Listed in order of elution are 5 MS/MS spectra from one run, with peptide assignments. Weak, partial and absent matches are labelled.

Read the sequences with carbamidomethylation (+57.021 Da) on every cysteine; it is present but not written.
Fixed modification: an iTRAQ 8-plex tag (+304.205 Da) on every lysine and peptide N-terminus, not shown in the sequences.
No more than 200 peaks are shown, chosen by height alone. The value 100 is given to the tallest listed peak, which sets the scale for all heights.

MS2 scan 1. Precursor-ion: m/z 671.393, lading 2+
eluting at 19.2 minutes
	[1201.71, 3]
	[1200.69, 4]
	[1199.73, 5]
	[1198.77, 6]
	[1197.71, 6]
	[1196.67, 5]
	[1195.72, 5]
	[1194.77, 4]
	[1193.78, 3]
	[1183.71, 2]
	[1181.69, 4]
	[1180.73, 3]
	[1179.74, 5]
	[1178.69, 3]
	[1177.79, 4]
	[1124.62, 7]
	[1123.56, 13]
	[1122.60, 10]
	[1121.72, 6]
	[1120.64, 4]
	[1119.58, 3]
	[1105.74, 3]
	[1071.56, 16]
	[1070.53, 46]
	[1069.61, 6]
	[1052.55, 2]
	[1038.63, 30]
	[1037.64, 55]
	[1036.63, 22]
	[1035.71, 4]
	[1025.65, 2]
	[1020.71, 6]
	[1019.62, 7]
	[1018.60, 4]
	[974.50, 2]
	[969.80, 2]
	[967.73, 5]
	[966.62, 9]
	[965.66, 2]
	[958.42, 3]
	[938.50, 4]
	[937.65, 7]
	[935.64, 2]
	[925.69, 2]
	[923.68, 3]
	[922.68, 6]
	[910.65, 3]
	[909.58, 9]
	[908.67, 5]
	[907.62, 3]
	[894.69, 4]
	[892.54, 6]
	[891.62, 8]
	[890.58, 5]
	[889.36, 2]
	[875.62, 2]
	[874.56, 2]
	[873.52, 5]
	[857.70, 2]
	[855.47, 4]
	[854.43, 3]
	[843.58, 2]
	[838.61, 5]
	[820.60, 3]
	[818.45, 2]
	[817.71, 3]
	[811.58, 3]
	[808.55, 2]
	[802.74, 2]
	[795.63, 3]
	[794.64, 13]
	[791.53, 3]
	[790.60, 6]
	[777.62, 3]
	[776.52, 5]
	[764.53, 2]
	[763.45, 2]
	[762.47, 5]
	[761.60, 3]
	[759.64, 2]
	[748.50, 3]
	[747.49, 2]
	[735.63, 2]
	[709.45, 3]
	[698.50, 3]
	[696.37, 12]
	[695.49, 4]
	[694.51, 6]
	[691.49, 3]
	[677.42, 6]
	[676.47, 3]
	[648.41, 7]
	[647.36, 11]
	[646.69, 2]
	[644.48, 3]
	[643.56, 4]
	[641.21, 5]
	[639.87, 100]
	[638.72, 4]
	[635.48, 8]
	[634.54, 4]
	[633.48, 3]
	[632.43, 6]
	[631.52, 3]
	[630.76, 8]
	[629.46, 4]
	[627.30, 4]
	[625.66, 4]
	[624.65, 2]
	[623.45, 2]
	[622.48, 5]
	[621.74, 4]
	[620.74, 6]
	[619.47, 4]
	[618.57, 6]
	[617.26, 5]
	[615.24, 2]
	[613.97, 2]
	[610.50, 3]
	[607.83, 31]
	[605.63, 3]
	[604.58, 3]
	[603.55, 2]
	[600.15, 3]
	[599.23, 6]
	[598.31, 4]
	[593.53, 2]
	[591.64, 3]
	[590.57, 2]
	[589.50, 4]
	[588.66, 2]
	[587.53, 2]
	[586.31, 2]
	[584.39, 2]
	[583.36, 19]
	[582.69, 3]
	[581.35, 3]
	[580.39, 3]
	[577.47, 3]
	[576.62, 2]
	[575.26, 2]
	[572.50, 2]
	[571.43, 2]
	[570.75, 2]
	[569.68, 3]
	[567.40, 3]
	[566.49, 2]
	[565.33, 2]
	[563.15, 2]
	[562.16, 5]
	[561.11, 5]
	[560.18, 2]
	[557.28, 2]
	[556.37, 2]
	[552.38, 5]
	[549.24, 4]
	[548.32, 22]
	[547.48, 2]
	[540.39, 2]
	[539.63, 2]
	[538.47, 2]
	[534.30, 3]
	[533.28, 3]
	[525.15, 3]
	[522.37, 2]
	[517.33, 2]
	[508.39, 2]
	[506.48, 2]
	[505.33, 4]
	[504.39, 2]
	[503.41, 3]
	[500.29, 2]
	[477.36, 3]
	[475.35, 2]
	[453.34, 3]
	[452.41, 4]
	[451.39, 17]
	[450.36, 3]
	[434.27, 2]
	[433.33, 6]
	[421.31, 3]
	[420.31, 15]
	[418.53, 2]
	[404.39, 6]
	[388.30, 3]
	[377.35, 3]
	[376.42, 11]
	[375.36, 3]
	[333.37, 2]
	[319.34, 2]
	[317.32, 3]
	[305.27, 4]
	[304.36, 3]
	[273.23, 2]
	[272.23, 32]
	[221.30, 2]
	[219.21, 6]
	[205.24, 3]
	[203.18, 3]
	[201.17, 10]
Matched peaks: nothing assigned
Matches: not identified

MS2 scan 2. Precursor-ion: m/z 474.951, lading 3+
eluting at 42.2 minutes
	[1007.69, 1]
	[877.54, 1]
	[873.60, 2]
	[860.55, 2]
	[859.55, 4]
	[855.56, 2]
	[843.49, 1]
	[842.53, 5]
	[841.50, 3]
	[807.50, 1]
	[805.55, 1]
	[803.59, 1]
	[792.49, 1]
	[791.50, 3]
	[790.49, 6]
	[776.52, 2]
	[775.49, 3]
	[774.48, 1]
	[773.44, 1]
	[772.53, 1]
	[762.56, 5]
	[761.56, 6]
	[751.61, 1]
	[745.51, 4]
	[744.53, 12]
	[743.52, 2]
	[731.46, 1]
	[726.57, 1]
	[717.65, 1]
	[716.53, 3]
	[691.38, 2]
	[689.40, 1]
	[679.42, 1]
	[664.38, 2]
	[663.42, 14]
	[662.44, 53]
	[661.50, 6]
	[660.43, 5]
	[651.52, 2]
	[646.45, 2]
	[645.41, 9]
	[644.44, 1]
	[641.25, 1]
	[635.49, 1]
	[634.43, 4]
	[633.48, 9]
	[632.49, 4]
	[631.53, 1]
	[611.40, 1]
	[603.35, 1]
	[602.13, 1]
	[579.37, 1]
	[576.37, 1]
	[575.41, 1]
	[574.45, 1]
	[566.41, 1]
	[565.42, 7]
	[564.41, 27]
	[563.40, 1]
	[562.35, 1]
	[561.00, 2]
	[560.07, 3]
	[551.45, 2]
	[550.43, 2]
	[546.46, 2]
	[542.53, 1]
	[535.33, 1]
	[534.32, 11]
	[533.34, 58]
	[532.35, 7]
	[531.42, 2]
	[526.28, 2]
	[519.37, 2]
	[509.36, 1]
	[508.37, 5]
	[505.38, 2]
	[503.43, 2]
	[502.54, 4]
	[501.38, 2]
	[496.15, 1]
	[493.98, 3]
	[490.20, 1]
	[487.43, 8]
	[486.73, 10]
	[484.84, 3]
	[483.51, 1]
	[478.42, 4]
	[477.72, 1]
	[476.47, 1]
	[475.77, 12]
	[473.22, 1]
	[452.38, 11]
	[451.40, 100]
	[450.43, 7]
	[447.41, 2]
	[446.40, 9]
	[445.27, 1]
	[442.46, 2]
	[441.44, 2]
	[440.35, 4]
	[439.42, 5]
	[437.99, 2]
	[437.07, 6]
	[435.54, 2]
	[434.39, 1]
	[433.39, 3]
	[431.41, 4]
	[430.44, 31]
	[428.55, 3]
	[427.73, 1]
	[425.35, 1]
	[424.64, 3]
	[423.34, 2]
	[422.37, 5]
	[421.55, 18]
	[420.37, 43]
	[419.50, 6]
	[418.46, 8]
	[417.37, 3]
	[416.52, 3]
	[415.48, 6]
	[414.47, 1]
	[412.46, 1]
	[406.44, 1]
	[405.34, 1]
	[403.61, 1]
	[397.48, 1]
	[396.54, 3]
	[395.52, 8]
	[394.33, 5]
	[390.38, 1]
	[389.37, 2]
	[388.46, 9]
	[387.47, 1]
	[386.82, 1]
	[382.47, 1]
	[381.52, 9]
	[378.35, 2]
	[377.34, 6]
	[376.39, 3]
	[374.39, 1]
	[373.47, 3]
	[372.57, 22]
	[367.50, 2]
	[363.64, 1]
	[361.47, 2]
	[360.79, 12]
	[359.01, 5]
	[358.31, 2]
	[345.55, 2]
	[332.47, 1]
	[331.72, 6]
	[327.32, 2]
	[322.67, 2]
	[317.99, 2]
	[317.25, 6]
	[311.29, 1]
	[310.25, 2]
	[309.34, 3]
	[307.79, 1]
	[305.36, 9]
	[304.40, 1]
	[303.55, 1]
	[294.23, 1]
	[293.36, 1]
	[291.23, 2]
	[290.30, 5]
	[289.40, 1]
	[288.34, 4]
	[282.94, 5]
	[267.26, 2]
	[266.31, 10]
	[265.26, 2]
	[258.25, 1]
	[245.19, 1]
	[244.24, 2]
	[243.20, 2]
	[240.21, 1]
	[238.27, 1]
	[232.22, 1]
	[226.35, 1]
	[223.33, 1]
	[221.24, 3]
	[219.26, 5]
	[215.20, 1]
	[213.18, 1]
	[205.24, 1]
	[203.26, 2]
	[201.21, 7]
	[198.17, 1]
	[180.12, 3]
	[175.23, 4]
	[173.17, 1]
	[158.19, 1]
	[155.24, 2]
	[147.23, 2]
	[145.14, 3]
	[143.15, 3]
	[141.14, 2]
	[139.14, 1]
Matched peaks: 376.39: b1, 381.52: b4^2, 430.44: b5^2, 451.40: y1, 452.38: y1+i, 486.73: b6^2, 564.41: y2, 565.42: y2+i, 633.48: b3, 634.43: b3+i, 661.50: y3, 744.53: b4-H2O, 745.51: b4-H2O+i, 790.49: y4, 791.50: y4+i, 859.55: b5, 860.55: b5+i
Matches:
1. AEQEPLK, moderate, 65%

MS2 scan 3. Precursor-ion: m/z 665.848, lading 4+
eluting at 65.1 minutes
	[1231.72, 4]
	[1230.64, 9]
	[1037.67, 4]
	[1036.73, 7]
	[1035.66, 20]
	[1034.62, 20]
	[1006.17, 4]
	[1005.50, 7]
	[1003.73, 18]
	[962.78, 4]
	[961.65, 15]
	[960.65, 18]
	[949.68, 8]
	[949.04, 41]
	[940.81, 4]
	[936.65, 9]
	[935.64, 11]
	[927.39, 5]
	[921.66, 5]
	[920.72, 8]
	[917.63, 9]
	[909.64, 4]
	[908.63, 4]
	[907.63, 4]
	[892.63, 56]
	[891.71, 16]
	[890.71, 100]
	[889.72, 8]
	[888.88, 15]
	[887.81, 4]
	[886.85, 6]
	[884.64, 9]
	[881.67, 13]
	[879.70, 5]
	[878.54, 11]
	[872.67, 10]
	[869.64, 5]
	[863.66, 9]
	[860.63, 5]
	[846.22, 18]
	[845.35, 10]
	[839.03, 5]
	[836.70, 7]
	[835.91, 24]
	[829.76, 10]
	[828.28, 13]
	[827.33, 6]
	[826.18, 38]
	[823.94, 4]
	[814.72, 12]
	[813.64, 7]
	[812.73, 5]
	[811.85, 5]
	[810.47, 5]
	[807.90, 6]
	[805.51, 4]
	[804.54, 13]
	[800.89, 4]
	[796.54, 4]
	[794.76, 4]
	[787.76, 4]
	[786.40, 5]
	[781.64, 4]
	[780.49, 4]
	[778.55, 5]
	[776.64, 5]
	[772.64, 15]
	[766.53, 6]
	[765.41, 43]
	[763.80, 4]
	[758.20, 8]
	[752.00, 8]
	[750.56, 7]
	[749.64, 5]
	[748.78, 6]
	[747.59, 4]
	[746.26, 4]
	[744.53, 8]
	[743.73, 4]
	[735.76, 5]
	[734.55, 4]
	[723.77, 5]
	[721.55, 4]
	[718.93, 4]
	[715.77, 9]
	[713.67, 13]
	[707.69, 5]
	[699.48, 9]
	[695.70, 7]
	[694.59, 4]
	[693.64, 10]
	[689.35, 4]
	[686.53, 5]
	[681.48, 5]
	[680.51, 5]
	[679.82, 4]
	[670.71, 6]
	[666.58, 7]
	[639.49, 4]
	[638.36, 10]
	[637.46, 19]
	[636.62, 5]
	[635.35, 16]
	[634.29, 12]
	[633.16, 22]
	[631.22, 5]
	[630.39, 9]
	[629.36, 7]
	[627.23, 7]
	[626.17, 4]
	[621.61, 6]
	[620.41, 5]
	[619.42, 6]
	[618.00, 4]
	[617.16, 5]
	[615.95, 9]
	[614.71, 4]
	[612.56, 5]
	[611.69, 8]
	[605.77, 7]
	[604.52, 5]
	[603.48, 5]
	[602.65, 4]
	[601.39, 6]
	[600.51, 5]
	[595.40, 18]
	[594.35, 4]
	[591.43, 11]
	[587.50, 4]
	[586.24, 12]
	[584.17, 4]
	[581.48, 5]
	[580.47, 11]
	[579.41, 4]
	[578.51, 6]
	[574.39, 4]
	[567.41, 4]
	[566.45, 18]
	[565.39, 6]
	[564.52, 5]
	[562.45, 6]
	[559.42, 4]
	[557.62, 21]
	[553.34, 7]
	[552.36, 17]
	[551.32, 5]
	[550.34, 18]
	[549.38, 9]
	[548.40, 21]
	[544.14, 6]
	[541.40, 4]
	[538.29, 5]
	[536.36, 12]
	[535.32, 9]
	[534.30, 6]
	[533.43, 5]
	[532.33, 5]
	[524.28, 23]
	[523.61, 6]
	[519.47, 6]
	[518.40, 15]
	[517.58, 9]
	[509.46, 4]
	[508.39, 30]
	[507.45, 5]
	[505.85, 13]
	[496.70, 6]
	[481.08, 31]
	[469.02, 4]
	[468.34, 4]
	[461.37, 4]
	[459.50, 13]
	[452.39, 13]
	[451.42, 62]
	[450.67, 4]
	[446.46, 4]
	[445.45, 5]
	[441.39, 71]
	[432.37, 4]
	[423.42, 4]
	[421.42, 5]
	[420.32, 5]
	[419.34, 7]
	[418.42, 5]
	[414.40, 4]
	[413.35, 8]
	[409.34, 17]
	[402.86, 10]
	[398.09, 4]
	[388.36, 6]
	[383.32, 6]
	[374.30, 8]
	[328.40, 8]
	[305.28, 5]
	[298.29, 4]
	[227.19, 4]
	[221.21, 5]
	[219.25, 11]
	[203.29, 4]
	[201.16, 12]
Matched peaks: nothing assigned
Matches: no peptide assigned

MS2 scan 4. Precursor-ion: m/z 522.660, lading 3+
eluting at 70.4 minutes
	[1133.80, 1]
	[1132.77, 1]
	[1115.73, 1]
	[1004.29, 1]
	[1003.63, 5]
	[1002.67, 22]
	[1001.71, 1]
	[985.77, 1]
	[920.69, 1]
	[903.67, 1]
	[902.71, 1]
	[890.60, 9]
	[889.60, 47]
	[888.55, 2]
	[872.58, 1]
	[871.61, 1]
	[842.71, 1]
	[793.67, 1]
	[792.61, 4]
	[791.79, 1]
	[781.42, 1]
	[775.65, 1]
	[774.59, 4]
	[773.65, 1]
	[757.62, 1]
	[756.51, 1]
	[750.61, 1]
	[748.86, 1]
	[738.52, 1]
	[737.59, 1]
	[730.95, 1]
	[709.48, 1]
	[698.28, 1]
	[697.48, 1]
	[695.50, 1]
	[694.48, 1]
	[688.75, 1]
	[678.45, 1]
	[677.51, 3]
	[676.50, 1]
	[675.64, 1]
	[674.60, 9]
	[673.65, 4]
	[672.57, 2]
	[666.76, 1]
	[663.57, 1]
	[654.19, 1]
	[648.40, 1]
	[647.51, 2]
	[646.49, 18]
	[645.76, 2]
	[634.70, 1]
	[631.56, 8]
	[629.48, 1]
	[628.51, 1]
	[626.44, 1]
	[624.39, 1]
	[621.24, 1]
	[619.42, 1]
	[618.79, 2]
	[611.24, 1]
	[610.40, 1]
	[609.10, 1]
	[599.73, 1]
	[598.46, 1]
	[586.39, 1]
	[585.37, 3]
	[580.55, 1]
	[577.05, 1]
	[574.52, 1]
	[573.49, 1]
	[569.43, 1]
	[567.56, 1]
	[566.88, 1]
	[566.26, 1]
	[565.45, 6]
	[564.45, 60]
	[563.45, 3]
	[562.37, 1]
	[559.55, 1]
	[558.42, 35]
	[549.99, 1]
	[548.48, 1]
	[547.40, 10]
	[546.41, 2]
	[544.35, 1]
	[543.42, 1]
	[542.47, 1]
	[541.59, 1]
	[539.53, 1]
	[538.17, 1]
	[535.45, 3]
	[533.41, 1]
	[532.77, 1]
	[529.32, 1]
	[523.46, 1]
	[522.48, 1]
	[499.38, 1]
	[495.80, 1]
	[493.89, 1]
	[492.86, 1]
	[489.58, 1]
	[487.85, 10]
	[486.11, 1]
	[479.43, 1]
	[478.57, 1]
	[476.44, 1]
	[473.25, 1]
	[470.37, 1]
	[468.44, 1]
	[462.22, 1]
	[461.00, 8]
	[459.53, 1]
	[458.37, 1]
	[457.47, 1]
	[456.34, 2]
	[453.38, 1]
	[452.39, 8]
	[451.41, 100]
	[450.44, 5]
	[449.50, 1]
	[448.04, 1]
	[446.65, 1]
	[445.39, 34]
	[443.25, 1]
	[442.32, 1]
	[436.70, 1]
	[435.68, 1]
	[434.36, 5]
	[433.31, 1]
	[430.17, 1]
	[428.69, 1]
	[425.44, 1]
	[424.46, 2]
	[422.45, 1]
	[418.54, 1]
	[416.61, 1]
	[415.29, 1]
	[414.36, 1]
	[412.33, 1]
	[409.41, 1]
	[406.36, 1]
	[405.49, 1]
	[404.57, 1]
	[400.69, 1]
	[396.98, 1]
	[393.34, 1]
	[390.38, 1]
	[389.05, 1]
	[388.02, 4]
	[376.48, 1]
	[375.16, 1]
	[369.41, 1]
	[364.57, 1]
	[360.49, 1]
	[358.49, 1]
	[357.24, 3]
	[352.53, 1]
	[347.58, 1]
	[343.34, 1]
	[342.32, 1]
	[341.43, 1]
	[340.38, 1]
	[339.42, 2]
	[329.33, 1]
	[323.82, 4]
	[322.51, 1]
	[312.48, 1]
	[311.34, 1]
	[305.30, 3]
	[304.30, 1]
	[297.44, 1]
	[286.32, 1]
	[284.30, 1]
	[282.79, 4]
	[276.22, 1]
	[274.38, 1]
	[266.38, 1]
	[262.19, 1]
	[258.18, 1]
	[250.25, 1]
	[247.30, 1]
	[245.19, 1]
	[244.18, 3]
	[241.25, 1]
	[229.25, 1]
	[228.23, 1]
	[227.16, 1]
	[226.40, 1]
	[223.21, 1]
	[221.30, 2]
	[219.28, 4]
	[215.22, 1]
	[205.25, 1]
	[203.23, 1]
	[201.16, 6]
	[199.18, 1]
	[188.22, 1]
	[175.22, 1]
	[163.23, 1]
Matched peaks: 282.79: y2^2, 323.82: b3^2, 339.42: y3^2, 434.36: b1, 445.39: b5^2, 451.41: y1, 452.39: y1+i, 461.00: y5^2, 547.40: b2, 548.48: b2+i, 558.42: b7^2, 564.45: y2, 565.45: y2+i, 646.49: b3, 647.51: b3+i, 677.51: y3, 678.45: y3+i, 774.59: b4, 775.65: b4+i, 792.61: y4, 793.67: y4+i, 889.60: b5, 890.60: b5+i, 1002.67: b6, 1003.63: b6+i
Matches:
1. ELVQDLLK, high, 95%

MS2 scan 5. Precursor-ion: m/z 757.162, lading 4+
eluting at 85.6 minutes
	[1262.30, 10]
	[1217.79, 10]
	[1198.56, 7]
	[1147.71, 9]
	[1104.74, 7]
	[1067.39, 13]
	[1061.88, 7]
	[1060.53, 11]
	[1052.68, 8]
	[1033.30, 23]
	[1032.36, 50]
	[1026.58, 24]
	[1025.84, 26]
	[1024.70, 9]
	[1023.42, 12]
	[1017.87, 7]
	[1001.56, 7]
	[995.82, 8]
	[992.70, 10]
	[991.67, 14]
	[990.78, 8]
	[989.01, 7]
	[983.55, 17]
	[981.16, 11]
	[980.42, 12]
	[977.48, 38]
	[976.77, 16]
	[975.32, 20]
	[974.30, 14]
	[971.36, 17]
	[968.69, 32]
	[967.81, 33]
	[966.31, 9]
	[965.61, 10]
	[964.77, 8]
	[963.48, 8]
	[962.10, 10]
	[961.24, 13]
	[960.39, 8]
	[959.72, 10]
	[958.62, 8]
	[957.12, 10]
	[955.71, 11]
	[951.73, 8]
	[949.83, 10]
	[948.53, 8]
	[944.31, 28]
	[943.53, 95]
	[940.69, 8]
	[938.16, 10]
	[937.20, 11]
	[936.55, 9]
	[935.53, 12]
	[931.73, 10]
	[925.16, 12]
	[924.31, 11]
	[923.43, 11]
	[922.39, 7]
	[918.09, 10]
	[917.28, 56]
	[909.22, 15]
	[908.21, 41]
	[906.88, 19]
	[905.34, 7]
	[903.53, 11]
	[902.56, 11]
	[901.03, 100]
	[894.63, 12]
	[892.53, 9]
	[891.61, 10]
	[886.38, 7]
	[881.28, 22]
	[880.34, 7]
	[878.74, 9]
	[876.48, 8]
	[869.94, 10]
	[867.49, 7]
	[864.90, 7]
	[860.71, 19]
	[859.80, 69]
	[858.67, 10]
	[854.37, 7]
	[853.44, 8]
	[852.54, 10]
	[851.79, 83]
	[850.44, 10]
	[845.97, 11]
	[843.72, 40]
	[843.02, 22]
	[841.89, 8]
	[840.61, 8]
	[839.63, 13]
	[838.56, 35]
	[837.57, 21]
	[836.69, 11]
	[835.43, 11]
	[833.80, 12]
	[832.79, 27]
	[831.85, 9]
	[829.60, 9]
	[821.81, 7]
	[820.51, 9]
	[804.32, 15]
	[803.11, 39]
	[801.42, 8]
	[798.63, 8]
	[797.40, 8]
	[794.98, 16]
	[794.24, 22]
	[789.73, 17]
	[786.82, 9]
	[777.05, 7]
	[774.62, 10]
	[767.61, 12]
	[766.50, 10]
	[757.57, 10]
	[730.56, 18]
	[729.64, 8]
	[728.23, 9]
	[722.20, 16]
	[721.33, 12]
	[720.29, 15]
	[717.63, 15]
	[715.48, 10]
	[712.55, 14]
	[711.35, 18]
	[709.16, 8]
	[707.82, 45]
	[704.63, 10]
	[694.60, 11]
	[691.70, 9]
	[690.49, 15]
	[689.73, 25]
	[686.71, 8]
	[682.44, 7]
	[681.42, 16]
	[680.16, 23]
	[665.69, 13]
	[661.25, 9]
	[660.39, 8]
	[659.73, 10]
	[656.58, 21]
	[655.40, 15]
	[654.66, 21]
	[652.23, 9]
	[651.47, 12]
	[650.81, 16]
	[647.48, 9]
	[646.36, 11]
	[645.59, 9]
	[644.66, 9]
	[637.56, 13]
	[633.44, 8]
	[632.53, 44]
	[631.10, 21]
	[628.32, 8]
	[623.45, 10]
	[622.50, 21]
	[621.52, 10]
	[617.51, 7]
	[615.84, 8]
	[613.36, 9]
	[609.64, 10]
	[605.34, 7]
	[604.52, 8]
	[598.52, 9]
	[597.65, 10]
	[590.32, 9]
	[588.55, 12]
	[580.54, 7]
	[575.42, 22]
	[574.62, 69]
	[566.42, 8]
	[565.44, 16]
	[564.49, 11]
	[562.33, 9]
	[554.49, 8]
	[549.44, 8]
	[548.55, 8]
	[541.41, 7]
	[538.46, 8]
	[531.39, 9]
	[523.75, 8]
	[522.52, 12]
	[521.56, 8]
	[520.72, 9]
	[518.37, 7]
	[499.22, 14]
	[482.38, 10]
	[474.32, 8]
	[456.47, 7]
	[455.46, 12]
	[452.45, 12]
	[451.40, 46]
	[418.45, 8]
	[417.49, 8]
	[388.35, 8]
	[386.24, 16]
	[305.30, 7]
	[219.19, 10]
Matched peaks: 451.40: y1, 452.45: y1+i, 767.61: b10^2, 803.11: b11^2, 908.21: b13-H2O^2, 917.28: b13^2, 967.81: b14^2, 977.48: y5
Matches:
1. NHTRVTFFIIADLTDDPQWK, very low, 30%

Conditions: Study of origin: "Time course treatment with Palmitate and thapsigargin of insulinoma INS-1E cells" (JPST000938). This sample is of Rattus rattus origin. Recorded for this sample: material: INS-1E insulinoma cells; strain: INS-1E. Cleavage enzyme: trypsin. MS instrument: LTQ Orbitrap Velos | fragmentation: CID. Fragment tolerance: 0.5 m/z.